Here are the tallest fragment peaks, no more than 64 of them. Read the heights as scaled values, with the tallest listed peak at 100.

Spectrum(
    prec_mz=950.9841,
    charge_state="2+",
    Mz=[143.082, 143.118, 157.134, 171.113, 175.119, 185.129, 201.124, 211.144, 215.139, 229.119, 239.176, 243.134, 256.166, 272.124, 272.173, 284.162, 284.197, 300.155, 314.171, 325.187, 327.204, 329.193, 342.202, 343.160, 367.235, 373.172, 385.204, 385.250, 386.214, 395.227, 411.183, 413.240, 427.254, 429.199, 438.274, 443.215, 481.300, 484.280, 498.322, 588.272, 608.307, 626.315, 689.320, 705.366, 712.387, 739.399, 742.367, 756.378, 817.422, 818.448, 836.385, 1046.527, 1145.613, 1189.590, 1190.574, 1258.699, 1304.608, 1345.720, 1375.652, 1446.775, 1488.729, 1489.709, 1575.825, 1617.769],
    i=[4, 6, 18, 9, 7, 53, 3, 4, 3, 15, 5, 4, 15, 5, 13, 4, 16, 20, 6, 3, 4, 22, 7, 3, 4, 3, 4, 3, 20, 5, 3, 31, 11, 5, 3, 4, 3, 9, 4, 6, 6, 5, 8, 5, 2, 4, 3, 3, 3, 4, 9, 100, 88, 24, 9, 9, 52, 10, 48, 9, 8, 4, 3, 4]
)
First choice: IAVELADE[Methyl]PIFTSDNPR
Est. probability: 0.90
Lower-ranked matches: none close
Modifications: methylation on E8
Monoisotopic mass: 1899.9578 Da
Error: -2.2 ppm
Matched intensity: 65%
Backbone bonds with an ion: 13 of 16
Protein match: UDP-N-acetylmuramoyl-L-alanyl-D-glutamate--2,6-diaminopimelate ligase (murE, Q03523)
Protein positions: 395-411
Order taken from the database: I1-A2, P9-I10, S13-D14
Peaks accounted for: 143.118 -> int(AV-CO), 157.134 -> a2, 171.113 -> int(AV), 175.119 -> y1, 185.129 -> b2, 201.124 -> int(VE-CO), 211.144 -> int(PI), 215.139 -> int(EL-CO), 229.119 -> int(VE), 243.134 -> int(EL), 272.173 -> y2, 284.197 -> b3, 300.155 -> int(AVE), 314.171 -> int(ELA), 342.202 -> int(VEL), 386.214 -> y3, 395.227 -> b4-H2O, 413.240 -> b4, 429.199 -> int(ELAD), 443.215 -> int(LADE[Methyl]), 588.272 -> y5, 689.320 -> y6, 712.387 -> b7, 836.385 -> y7, 1046.527 -> y9, 1189.590 -> y10, 1304.608 -> y11, 1375.652 -> y12, 1488.729 -> y13, 1617.769 -> y14

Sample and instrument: Taxon: Bacillus subtilis subsp. subtilis str. 168. Conditions of this sample: strain: 168. Proteolysis was carried out with trypsin. Instrument of acquisition: Q Exactive.